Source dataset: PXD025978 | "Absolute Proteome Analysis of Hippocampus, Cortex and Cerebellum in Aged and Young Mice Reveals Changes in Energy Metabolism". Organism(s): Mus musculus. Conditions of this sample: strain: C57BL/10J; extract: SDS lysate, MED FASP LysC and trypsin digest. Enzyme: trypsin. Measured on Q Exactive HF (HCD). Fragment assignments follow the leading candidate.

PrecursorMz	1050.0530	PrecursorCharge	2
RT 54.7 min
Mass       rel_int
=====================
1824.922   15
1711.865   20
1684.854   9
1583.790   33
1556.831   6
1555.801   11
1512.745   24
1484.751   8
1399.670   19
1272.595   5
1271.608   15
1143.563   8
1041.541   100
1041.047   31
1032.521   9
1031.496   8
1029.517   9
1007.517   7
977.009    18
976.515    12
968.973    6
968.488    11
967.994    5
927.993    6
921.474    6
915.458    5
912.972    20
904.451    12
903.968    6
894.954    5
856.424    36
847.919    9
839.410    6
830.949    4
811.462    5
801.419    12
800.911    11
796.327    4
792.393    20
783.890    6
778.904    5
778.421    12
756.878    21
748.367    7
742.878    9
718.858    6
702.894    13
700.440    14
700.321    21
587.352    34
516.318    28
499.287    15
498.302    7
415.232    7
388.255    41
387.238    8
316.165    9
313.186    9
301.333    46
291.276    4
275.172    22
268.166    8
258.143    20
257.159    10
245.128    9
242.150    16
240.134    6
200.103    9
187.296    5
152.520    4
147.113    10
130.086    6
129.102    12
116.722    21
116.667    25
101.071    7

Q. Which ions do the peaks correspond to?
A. y(1) at 147.113; y(2) at 275.172; y(3) at 388.255; y(4) at 516.318; y(5) at 587.352; y(6) at 700.440; y(13) at 1555.801; y(13)^2+ at 778.421; y(14) at 1684.854; y(16)^2+ at 927.993; y(17)^2+ at 976.515; b(2) at 245.128; b(3) at 316.165; b(4) at 415.232; b(7) at 801.419; b(8) at 915.458; b(9) at 1029.517; b(10) at 1143.563; b(11) at 1271.608; b(12) at 1399.670; b(13) at 1512.745; b(13)^2+ at 756.878; b(14) at 1583.790; b(14)^2+ at 792.393; b(15) at 1711.865; b(15)^2+ at 856.424; b(16) at 1824.922; b(16)^2+ at 912.972; b(17)^2+ at 977.009; y(1)-H2O at 129.102; y(1)-NH3 at 130.086; y(2)-H2O at 257.159; y(2)-NH3 at 258.143; y(4)-H2O at 498.302; y(4)-NH3 at 499.287; y(7)-NH3 at 811.462; b(13)-NH3^2+ at 748.367; b(14)-NH3^2+ at 783.890; b(15)-NH3^2+ at 847.919; b(16)-H2O^2+ at 903.968; b(16)-NH3^2+ at 904.451; b(17)-H2O^2+ at 967.994; b(17)-NH3^2+ at 968.488; a(4) at 387.238; a(13) at 1484.751; p-H2O^2+ at 1041.047; p-NH3^2+ at 1041.541; int. AQ at 200.103; int. QL at 242.150; int. PAV at 268.166; int. QLA at 313.186; Q immonium at 101.071

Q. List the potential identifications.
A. {"FPAVETRNNNQQLAQLQK": "near certain"}

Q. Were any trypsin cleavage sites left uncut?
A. n = 1; after R7.

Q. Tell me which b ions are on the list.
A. b2, b3, b4, b7, b8, b9, b10, b11, b12, b13, b14, b15, b16 and b17.

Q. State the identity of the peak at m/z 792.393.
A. The peak at m/z 792.393 is assigned to b(14)^2+, which represents the first 14 residues (FPAVETRNNNQQLA), charge 2+.